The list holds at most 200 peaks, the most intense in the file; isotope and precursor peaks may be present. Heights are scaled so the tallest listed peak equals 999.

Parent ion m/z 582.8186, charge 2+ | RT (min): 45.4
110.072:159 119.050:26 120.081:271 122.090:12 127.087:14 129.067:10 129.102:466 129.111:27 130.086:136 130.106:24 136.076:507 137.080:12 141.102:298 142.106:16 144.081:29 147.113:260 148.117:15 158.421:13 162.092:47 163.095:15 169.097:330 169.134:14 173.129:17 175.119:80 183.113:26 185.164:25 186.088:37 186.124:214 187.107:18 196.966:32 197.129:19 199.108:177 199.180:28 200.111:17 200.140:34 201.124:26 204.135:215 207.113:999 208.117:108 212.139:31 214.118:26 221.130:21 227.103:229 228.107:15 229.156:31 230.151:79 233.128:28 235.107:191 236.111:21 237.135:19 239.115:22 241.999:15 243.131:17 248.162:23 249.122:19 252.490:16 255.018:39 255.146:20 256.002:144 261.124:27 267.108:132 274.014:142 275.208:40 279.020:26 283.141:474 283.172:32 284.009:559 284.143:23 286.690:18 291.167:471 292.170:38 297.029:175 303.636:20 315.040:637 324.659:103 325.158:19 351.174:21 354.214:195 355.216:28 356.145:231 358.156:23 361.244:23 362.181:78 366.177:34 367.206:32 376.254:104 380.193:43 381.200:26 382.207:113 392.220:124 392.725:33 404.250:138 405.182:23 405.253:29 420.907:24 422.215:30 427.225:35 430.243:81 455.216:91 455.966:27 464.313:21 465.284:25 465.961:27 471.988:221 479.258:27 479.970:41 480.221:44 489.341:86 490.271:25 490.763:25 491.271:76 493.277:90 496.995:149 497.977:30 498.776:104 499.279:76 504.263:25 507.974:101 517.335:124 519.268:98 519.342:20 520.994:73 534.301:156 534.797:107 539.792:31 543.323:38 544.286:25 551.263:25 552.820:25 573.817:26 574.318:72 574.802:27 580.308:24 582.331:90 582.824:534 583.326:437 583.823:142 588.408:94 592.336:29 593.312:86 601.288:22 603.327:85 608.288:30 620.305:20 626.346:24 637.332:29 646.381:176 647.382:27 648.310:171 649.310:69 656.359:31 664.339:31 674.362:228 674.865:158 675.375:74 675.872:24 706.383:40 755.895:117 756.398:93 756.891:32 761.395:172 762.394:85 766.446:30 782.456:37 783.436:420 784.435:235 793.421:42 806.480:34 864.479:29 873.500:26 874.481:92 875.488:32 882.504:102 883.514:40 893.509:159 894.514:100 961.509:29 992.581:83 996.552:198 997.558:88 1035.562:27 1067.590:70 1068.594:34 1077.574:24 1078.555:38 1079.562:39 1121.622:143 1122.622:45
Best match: PANVHQ[+0.9840]LISGK
Certainty: fairly confident
Elemental formula: C51H85N15O16
Monoisotopic mass: 1163.6299 Da
Intensity explained: 45%
Bond coverage: 10 of 10
Taxon: Homo sapiens
Measured neutral mass: 1163.623 Da
Residues whose order the peaks leave open: none
Peak labels: precursor++ (582.824); b3+ (283.141); y3+ (291.167); y1-H2O+ (129.102); precursor++ 13C (583.326); y7+ (783.436); b2+ (169.097); a2+ (141.102); y1+ (147.113); y7+ 13C (784.435); y2+ (204.135); y2-H2O+ (186.124); y9+ (996.552); a4+ (354.214); y6+ (646.381); b7+ (761.395); b6+ (648.310); immonium H (110.072); y10++ (534.301); precursor++ 13C2 (583.823); y4+ (404.250); y1-NH3+ (130.086); y5+ (517.335); y7++ (392.220); b4+ (382.207); y9++ (498.776); b6++ (324.659); y8+ (882.504); b5+ (519.268); b8+ (874.481); int(HQ[+0.9840]LI) (493.277); y9+ 13C (997.558); b7+ 13C (762.394); a5+ (491.271); y9++ 13C (499.279); y10+ (1067.590); b6+ 13C (649.310); int(NVHQ[+0.9840]) (480.221); int(HQ[+0.9840]L) (380.193); y8+ 13C (883.514); y3+ 13C (292.170); int(VHQ[+0.9840]) (366.177); y10+ 13C (1068.594); y7++ 13C (392.725); b8+ 13C (875.488); int(ANVH) (422.215); y4+ 13C (405.253); b9+ (961.509); a4+ 13C (355.216); y6+ 13C (647.382); int(VHQ[+0.9840]L) (479.258); precursor-H2O++ (573.817); y1-H2O+ 13C (130.106); b3+ 13C (284.143); a3+ (255.146); b6++ 13C (325.158); y2-NH3+ (187.107); a2+ 13C (142.106); y1+ 13C (148.117)

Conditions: Sample from Homo sapiens. Fragmentation: HCD.